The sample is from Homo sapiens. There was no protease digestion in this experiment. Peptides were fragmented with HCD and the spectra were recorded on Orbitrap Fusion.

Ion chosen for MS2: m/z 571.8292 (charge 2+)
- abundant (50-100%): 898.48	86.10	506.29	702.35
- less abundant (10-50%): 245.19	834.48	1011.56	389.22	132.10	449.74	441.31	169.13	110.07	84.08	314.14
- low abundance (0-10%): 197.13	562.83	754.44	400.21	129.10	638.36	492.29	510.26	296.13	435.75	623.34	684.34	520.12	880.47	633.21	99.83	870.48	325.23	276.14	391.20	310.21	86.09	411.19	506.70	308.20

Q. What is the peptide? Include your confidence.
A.
1. KM[+15.9949]LPSEPVLL (prob. 0.99)

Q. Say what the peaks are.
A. imm K-17 (84.08), imm L/I (86.10), y1 (132.10), internal-PV-28 (169.13), internal-PV (197.13), y2 (245.19), b2 (276.14), internal-PSE-18 (296.13), internal-PVL (310.21), internal-PSE (314.14), b3-64 (325.23), b3 (389.22), b7-18(2+) (391.20), b7(2+) (400.21), internal-PSEP (411.19), y4 (441.31), b8(2+) (449.74), b9(2+) (506.29), internal-PSEPV (510.26), parent-18(2+) (562.83), internal-PSEPVL (623.34), b6-64 (638.36), b6-18 (684.34), b6 (702.35), y7 (754.44), b8-64 (834.48), a8 (870.48), b8-18 (880.47), b8 (898.48), b9 (1011.56)

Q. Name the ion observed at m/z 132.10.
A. The identity of the m/z 132.10 peak is y1: the last residue (L), charge 1+.

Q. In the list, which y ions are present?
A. y1, y2, y4 and y7.